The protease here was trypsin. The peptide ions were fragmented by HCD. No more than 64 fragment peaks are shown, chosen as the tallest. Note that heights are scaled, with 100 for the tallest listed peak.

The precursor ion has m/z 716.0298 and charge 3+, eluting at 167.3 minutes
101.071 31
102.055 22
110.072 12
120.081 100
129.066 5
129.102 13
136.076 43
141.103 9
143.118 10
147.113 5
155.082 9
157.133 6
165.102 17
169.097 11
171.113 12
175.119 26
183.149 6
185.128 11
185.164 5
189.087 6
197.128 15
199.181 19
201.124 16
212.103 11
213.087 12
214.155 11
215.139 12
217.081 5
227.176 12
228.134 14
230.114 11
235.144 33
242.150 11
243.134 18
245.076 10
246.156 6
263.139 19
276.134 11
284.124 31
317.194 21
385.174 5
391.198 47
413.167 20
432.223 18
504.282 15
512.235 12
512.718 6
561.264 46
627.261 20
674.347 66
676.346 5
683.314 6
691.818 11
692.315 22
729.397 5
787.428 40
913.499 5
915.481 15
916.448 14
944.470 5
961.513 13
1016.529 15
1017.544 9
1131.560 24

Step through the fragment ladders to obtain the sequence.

Precursor m/z 716.0298, charge 3+, neutral mass 2145.068 Da.

y series, read from the C-terminus, starting from water plus a proton (19.018):
y1 175.119: +156.101 = R
y2 246.156: +71.037 = A
y3 317.194: +71.038 = A
y4 432.223: +115.029 = D
y5 561.264: +129.041 = a gap consistent with E
y6 674.347: +113.083 = L/I
y7 787.428: +113.081 = L/I
y8 915.481: +128.053 = Q
y9 1016.529: +101.048 = T
y10 1131.560: +115.031 = D
Gap from the last y ion to MH+: 1014.51 = unidentified residues

The b ladder begins at 1.007 (a proton) and is read from the N-terminus:
b2 263.139: +262.132 = a gap (could be V + Y, in either order)
b3 391.198: +128.059 = Q
b4 504.282: +113.084 = L/I
b ion 916.448: +412.166 = unidentified residues

Given the precursor mass, the b ion at 916.448 and the y ion at 1131.560 break bonds that are 99.07 apart: V

Together the steps give <gap 262.132>QL<gap 412.166>VDTQLL<gap 129.041>DAAR, with each open stretch written as its mass. Leu and Ile weigh the same, so both are written L.

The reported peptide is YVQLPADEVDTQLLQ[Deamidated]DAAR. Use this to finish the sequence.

YV weighs 262.132, for the gap of 262.132.
PADE weighs 412.159, for the gap of 412.166.
Q[Deamidated] weighs 129.043, for the gap of 129.041.
Its calculated mass is 2145.059 Da, and the precursor gives 2145.068.

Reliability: near certain, 99%
Fragment annotation:
  674.347 y6
  391.198 b3
  561.264 y5
  136.076 Imm-Y
  787.428 y7
  235.144 a2
  284.124 internal PAD
  101.071 Imm-Q
  175.119 y1
  1131.560 y10
  102.055 Imm-E
  317.194 y3
  413.167 internal PADE
  627.261 internal PADEVD
  199.181 internal LL-CO
  263.139 b2
  432.223 y4
  243.134 internal LQ[Deamidated]
  915.481 y8
  504.282 b4
  1016.529 y9
  916.448 b8
  228.134 internal VQ
  512.235 internal PADEV
  215.139 internal LQ[Deamidated]-CO
  227.176 internal LL
  169.097 internal PA
  230.114 internal TQ
  212.103 internal TQ-H2O
  214.155 internal QL-CO
  242.150 internal QL
  245.076 internal DE
  141.103 internal PA-CO
  246.156 y2
  189.087 internal DT-CO
  217.081 internal DT